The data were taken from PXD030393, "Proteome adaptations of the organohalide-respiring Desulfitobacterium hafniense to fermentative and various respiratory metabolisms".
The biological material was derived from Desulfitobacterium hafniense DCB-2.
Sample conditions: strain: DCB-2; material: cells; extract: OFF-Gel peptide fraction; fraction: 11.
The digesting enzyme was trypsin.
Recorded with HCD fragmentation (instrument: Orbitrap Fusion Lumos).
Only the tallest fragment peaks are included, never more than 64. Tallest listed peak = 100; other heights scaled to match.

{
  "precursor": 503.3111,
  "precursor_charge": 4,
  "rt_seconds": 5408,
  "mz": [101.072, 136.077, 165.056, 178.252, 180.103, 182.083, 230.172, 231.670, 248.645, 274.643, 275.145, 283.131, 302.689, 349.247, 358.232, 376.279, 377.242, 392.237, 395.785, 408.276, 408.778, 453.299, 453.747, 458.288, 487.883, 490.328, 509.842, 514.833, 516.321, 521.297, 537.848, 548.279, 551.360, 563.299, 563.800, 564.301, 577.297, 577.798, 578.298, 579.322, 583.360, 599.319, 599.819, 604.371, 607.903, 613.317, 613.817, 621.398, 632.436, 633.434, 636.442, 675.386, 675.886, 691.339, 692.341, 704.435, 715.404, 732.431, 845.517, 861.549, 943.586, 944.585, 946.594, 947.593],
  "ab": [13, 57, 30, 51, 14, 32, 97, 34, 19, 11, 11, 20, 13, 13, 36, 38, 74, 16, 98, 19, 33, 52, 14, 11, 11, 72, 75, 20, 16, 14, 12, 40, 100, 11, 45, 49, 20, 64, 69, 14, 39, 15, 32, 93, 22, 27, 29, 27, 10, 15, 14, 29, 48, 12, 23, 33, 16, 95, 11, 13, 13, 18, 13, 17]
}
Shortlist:
1. [TMT6plex]-FINQIM[Oxidation]LDGK[TMT6plex]K[TMT6plex] (high)
Modified residues: a TMT 6/10/11-plex tag on the N-terminus, oxidation on M6, a TMT 6/10/11-plex tag on K10 and a TMT 6/10/11-plex tag on K11 | Chemical formula: C83[13C]12H159N18[15N]3O23S | Theoretical neutral mass: 2009.1952 Da | Precursor error: +10.0 ppm | Matched intensity: 44% | Cleavages seen: 9 of 10 | Source protein: Small ribosomal subunit protein uS7 (rpsG, B8G1W2) | Protein positions: 26-36 | Species: Desulfitobacterium hafniense | Observed mass: 2009.215 Da | Residues whose order the peaks leave open: G9-K10
Fragment matches: 101.072 (imm. Q), 230.172 (cleaved tag), 349.247 (a1), 376.279 (y1), 377.242 (b1), 395.785 (y3++), 453.299 (y4++), 490.328 (b2), 509.842 (y5++), 551.360 (y6-CH4SO++), 583.360 (y6++), 604.371 (b3), 704.435 (a4), 715.404 (b4-NH3), 732.431 (b4), 845.517 (b5)